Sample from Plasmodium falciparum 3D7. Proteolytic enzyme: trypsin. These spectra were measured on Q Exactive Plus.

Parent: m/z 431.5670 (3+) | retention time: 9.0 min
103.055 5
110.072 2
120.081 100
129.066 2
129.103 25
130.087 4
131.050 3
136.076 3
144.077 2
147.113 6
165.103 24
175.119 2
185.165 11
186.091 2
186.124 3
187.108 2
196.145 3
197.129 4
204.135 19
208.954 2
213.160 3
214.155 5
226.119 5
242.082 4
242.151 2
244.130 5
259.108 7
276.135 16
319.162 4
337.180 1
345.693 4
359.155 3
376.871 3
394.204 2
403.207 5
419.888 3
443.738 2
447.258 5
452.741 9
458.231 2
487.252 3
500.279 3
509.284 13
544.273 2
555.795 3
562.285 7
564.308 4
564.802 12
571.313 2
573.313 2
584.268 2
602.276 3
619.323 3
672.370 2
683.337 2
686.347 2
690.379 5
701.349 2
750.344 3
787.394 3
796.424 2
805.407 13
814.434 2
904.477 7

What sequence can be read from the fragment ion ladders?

Precursor m/z = 431.5670, charge = 3+, neutral mass = 1291.679 Da.

y ladder as read from the C-terminus, with water plus a proton (19.018) as the base:
y1 147.113: +128.095 = K
y2 204.135: +57.022 = G
y3 319.162: +115.027 = D
y4 447.258: +128.096 = K
y5 562.285: +115.027 = D
y6 690.379: +128.094 = K
y7 805.407: +115.028 = D
y8 904.477: +99.070 = V
From the end of the y ladder to the whole peptide (MH+): 388.21 = an unread stretch

The steps fix (388.21 Da)VDKDKDGK, where a mass stands for residues that they leave open.

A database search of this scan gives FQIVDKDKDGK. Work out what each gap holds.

388.21 Da is FQI, whose residues add up to 388.211.
Whole peptide: calculated 1291.677 Da, measured 1291.679.

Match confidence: 0.99
Fragment assignments:
120.08 immonium F
129.10 y1-H2O
130.09 y1-NH3
147.11 y1
185.17 int(IV-CO)
186.12 y2-H2O
187.11 y2-NH3
204.14 y2
213.16 int(IV)
214.16 int(QI-CO)
242.15 int(QI)
244.13 int(DK)
259.11 b2-NH3
276.14 b2
319.16 y3
337.18 y6-NH3 2+
345.69 y6 2+
359.16 int(DKD)
394.20 y7-H2O 2+
403.21 y7 2+
443.74 y8-H2O 2+
447.26 y4
452.74 y8 2+
487.25 int(DKDK)
500.28 y9-H2O 2+
509.28 y9 2+
544.27 y5-H2O
562.29 y5
564.31 y10-H2O 2+
564.80 y10-NH3 2+
573.31 y10 2+
672.37 y6-H2O
690.38 y6
787.39 y7-H2O
805.41 y7
904.48 y8